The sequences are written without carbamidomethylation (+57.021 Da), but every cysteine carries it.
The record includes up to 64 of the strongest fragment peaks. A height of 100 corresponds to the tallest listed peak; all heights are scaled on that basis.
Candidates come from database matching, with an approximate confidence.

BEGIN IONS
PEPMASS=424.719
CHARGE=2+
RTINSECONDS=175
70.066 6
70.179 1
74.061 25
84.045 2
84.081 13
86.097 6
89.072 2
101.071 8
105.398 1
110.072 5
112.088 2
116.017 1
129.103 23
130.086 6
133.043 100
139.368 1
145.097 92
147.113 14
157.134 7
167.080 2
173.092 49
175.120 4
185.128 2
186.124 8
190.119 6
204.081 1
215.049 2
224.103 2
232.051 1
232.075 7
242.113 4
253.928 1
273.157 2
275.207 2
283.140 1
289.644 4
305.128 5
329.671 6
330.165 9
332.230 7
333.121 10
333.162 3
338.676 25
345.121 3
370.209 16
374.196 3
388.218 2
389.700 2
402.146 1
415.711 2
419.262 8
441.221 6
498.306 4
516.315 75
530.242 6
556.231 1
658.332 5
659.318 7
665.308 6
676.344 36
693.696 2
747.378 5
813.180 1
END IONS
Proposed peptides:
* TACPSGKK (prob. 99%)
Molecular formula: C34H61N11O12S | Theoretical neutral mass: 847.4222 Da | Backbone bonds with an ion: 7 of 7 | Taxon: Homo sapiens | Measured neutral mass: 847.423 Da | Residues the ladder does not order: none
Peaks accounted for: 70.066 is immonium P, 74.061 is a(1), 84.081 is immonium K-NH3, 129.103 is y(1)-H2O, 130.086 is y(1)-NH3, 133.043 is immonium C(cam), 145.097 is a(2), 147.113 is y(1), 173.092 is b(2), 186.124 is GK internal, 204.081 is AC-CO internal, 224.103 is PSG-H2O internal, 232.075 is AC internal, 242.113 is PSG internal, 273.157 is SGK internal, 275.207 is y(2), 305.128 is a(3), 329.671 is y(6)-H2O 2+, 330.165 is y(6)-NH3 2+, 332.230 is y(3), 333.121 is b(3), 338.676 is y(6) 2+, 345.121 is CPS internal, 370.209 is PSGK internal, 374.196 is y(7) 2+, 402.146 is CPSG internal, 415.711 is prec-H2O 2+, 419.262 is y(4), 498.306 is y(5)-H2O, 516.315 is y(5), 658.332 is y(6)-H2O, 659.318 is y(6)-NH3, 676.344 is y(6), 747.378 is y(7)

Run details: Origin (species): Homo sapiens. Conditions of this sample: material: high-grade serous ovarian tumour tissue; clinical group: high-grade serous ovarian cancer. The peptides come from proteins digested with trypsin. Precursor fragmentation: HCD.